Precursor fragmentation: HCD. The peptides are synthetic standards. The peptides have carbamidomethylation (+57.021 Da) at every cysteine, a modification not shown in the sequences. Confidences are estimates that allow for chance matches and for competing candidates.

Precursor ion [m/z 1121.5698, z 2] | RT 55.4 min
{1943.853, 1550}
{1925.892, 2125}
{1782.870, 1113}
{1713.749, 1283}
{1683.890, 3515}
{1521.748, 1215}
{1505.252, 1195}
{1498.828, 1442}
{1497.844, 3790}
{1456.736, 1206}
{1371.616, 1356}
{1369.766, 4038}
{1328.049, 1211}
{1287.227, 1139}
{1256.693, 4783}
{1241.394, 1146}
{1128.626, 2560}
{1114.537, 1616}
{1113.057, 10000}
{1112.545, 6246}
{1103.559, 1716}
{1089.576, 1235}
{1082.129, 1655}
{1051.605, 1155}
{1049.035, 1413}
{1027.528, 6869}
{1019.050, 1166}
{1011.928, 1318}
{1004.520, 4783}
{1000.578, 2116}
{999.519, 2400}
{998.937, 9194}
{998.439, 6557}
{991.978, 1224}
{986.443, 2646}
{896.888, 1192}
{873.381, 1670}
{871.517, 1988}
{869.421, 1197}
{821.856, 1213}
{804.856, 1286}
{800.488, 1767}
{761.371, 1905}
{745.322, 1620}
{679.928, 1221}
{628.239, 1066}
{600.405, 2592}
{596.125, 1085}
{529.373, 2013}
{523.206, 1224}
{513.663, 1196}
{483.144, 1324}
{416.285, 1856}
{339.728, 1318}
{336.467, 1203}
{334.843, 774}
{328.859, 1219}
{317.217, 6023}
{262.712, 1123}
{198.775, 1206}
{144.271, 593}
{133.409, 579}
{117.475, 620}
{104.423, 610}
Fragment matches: 317.217 -> y3, 416.285 -> y4, 529.373 -> y5, 600.405 -> y6, 745.322 -> b7, 800.488 -> y8, 871.517 -> y9, 873.381 -> b8, 986.443 -> b9, 1000.578 -> y10, 1027.528 -> y19 2+, 1112.545 -> p-H2O 2+, 1113.057 -> p-NH3 2+, 1114.537 -> b10, 1128.626 -> y11, 1256.693 -> y12, 1369.766 -> y13, 1371.616 -> b12, 1497.844 -> y14, 1683.890 -> y15, 1713.749 -> b16, 1925.892 -> b18
Assignment: TSGPSEWQLQQEAAEALVGLK [99%]
PTMs: none; Molecular formula: C98H156N26O34; Calculated mass: 2241.1277 Da; Precursor error: -1.2 ppm; Bonds covered: 13 of 20; Precursor neutral mass: 2241.125 Da; Stretches of unproven order: T1-S2, G3-E6, A14-E15, G19-K21